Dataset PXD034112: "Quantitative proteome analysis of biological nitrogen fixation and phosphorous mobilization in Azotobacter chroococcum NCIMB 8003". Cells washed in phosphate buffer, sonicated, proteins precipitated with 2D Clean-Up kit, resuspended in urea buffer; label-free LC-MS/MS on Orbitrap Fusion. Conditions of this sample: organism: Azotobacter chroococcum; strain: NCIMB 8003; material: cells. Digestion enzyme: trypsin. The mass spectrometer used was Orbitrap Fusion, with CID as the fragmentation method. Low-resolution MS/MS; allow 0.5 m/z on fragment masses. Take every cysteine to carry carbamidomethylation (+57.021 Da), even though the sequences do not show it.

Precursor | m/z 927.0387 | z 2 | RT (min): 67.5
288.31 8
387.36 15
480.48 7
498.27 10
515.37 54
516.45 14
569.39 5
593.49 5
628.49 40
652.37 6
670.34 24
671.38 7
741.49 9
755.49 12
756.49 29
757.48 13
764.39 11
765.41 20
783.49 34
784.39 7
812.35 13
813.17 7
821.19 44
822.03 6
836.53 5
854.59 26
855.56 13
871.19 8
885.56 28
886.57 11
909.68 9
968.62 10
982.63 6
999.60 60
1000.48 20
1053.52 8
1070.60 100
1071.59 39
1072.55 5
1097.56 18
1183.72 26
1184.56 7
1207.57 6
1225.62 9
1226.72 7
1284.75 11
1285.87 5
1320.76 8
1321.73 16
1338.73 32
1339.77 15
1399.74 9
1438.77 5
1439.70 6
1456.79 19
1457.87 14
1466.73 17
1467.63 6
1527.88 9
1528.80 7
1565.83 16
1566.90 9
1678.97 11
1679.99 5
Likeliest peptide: IVIAGDTLANEQIQVLR (confident, 99%)
Calculated monoisotopic mass: 1852.0418 Da
Explained intensity: 93%
Bond coverage: 15 of 16
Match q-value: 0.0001
Observed mass: 1852.063 Da
Order not shown by the fragments: I1-V2
Fragment assignments: y2 = 288.31; y3 = 387.36; y4 = 515.37; y5 = 628.49; y6 = 756.49; y7 = 885.56; y8 = 999.60; y9 = 1070.60; y10 = 1183.72; y11 = 1284.75; y12 = 1399.74; y13 = 1456.79; y14 = 1527.88; y14 2+ = 764.39; y15 2+ = 821.19; b6 = 569.39; b7 = 670.34; b8 = 783.49; b9 = 854.59; b10 = 968.62; b11 = 1097.56; b12 = 1225.62; b13 = 1338.73; b14 = 1466.73; b15 = 1565.83; b16 = 1678.97; y4-NH3 = 498.27; y8-NH3 = 982.63; y9-NH3 = 1053.52; y13-NH3 = 1439.70; b7-H2O = 652.37; b8-H2O = 765.41; b9-H2O = 836.53; b12-H2O = 1207.57; b13-H2O = 1320.76; b13-NH3 = 1321.73; a8 or y14-H2O 2+ = 755.49; y4 isotope = 516.45; b7 isotope = 671.38; y6 isotope = 757.48; b8 isotope = 784.39; b9 isotope = 855.56; y7 isotope = 886.57; y8 isotope = 1000.48; y9 isotope = 1071.59; y10 isotope = 1184.56; b12 isotope = 1226.72; y11 isotope = 1285.87; b13 isotope = 1339.77; y13 isotope = 1457.87; b14 isotope = 1467.63; y14 isotope = 1528.80; b15 isotope = 1566.90; b16 isotope = 1679.99